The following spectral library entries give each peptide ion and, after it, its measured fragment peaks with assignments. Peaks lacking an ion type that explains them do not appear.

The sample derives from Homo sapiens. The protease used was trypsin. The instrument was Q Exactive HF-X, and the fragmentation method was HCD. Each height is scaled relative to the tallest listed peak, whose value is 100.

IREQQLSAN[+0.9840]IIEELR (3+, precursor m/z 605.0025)
[
- 175.119	70% [y1]
- 288.203	37% [y2]
- 328.181	26% [b5²⁺]
- 417.245	31% [y3]
- 546.294	94% [y4]
- 655.353	47% [b5]
- 659.376	100% [y5]
- 772.454	25% [y6]
- 887.477	52% [y7]
- 1041.528	56% [b9]
- 1045.544	33% [y9]
]
Estimated probability: 98%

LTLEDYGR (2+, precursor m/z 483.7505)
[
- 136.077	100% [imm. Y]
- 175.120	98% [y1]
- 187.145	53% [a2]
- 215.140	48% [b2]
- 395.203	37% [y3]
- 639.274	39% [y5]
- 752.352	71% [y6]
- 853.404	33% [y7]
]
Estimated probability: 99%

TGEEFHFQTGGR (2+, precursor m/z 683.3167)
[
- 110.072	100% [imm. H]
- 120.081	16% [imm. F]
- 175.119	29% [y1]
- 288.122	21% [b3]
- 289.167	16% [y3]
- 518.268	19% [y5]
- 665.339	30% [y6]
- 802.402	29% [y7]
]
Estimated probability: 99%